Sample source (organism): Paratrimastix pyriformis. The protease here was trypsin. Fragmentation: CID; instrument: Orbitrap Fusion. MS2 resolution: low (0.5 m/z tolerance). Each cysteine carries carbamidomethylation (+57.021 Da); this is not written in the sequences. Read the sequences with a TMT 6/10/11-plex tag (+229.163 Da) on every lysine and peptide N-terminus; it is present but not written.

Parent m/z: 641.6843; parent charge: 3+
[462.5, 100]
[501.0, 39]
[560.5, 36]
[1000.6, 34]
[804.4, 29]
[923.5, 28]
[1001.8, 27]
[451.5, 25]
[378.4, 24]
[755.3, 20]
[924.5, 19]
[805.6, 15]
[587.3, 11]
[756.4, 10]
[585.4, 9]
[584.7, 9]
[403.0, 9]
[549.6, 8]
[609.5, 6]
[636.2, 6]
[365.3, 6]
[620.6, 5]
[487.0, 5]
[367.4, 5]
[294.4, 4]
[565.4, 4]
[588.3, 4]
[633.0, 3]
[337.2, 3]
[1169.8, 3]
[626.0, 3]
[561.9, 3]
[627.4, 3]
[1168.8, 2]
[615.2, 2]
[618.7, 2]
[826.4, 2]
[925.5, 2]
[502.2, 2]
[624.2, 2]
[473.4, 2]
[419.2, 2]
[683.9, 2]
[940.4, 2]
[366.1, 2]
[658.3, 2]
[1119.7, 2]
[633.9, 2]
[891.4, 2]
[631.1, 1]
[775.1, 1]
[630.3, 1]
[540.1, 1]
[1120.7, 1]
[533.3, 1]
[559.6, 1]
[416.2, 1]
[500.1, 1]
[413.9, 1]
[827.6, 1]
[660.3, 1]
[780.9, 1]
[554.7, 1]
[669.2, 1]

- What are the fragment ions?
  587.3	y_5
294.4	y_5^2+
755.3	y_7
378.4	y_7^2+
826.4	y_8
923.5	y_9
462.5	y_9^2+
560.5	y_11^2+
565.4	b_3
804.4	b_6
403.0	b_6^2+
451.5	b_7^2+
1000.6	b_8
501.0	b_8^2+
549.6	b_9^2+
584.7	b_10^2+
588.3	y_5 M+1
756.4	y_7 M+1
805.6	b_6 M+1
827.6	y_8 M+1
924.5	y_9 M+1

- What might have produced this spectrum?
  TAYAPAPVPAPAPAPM[+15.9949]R
Certainty: 99%

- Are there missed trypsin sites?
  Zero missed sites.

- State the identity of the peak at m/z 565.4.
  The peak at m/z 565.4 is the ion b_3, which here means the first 3 residues (TAY), charge 1+.

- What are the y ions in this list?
  y5, y7, y8, y9 and y11.